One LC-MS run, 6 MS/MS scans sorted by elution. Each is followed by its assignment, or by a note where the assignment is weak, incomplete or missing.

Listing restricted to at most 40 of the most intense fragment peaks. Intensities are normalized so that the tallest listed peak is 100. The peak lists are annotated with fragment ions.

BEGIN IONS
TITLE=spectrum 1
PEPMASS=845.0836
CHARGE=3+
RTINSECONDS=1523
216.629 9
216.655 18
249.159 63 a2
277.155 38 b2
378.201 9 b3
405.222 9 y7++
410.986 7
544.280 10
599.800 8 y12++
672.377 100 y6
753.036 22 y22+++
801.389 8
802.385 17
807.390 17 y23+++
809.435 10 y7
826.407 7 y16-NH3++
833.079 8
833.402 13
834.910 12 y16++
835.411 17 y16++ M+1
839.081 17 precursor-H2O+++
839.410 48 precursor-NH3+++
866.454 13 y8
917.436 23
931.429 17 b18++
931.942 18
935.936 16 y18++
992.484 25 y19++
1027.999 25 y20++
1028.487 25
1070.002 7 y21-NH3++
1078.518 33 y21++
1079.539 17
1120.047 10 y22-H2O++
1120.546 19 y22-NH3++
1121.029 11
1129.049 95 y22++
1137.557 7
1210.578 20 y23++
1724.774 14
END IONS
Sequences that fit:
1. IYTTALSDRDQAGSSTGHPASRNK 90%

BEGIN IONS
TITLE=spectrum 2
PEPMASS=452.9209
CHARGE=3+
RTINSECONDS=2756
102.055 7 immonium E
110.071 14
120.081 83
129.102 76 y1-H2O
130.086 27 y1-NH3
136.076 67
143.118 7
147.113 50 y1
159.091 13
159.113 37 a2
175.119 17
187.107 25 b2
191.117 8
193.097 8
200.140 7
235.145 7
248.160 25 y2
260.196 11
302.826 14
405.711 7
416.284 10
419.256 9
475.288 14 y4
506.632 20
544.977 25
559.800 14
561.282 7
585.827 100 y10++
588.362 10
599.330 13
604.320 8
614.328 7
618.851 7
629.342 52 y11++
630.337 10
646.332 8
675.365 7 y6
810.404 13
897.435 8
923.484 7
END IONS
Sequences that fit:
1. VSPREIAENITK 99%

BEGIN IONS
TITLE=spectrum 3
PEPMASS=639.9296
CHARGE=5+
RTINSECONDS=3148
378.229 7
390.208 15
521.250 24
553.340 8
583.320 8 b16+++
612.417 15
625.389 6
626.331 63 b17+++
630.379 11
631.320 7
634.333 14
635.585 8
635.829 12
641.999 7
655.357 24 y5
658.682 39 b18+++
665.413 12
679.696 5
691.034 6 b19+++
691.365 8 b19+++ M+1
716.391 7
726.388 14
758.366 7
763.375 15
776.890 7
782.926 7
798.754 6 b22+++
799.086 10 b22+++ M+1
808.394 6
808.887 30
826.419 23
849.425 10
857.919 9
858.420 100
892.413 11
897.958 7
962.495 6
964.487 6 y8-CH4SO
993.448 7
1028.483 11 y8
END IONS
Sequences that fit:
1. VLMGRVPDRGGRPNEIEPPPPEM(ox)PPWQK 85%

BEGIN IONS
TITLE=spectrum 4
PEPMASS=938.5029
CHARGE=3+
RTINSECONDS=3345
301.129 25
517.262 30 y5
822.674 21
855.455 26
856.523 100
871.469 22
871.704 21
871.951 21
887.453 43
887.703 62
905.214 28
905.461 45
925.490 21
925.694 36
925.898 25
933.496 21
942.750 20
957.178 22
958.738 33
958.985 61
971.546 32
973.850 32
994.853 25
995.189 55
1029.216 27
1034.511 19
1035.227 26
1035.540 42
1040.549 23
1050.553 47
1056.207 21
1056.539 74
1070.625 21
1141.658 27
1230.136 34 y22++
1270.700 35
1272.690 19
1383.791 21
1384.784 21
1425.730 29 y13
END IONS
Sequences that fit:
1. LLKPTWVNHNGKPIFSVDIHPDGTK 60%

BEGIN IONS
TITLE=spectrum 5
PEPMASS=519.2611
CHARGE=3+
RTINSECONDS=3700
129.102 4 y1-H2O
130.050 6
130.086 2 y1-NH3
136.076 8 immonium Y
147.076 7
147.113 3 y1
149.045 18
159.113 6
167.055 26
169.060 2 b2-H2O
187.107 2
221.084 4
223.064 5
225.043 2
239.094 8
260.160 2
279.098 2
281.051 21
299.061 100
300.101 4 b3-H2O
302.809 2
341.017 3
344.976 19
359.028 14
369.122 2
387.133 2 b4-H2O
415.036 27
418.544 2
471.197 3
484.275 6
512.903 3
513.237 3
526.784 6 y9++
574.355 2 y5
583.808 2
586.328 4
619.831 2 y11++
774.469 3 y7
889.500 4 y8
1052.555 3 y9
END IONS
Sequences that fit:
1. EGMSVYDSLDKALK 90%

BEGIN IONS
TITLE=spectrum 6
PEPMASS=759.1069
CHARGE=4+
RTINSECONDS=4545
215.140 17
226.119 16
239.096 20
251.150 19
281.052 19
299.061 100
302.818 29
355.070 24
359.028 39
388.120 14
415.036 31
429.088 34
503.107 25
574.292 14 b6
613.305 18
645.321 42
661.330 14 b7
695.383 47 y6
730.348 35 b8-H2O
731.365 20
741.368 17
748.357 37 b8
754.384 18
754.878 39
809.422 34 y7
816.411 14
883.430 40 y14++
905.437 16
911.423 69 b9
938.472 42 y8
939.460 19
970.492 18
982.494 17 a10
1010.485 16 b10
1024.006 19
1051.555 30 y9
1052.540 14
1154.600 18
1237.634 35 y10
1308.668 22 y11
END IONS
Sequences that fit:
1. SRSGVSSSYVEEM(ox)YFAWLENPQSVHK 90%

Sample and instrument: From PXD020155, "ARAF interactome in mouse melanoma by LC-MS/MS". Organism of origin: Mus musculus. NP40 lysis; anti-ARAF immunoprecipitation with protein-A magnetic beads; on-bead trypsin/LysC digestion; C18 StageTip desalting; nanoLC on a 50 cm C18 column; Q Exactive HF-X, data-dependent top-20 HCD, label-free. Recorded for this sample: strain: NRAS-mutated mouse melanoma cells; material: cultured melanoma cells; medium: HAM F-12 with 10% fetal bovine serum; extract: anti-ARAF immunoprecipitation, on-bead tryptic digest. The protease used was trypsin. The peptide ions were fragmented by HCD; the mass spectrometer was Q Exactive HF-X.